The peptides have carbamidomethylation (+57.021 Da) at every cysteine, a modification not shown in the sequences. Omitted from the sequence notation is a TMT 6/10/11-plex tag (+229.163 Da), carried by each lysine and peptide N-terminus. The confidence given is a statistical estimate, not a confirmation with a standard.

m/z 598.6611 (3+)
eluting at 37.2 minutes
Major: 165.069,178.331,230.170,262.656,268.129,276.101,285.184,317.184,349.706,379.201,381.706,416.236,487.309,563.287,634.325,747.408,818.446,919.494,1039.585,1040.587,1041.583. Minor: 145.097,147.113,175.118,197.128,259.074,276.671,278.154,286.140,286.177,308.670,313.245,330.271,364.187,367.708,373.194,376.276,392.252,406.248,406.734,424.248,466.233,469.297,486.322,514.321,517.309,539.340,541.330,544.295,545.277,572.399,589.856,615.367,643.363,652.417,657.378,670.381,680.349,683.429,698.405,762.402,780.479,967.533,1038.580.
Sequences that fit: none found
Precursor neutral mass: 1792.961 Da

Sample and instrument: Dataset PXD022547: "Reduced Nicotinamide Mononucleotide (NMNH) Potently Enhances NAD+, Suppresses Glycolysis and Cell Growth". The material is from Homo sapiens. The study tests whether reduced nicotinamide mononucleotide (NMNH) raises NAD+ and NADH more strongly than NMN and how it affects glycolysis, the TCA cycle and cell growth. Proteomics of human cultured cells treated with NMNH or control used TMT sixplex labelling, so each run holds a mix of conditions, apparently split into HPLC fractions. Cleaved with trypsin. Tandem mass spectra were obtained on Orbitrap Fusion Lumos by means of HCD fragmentation.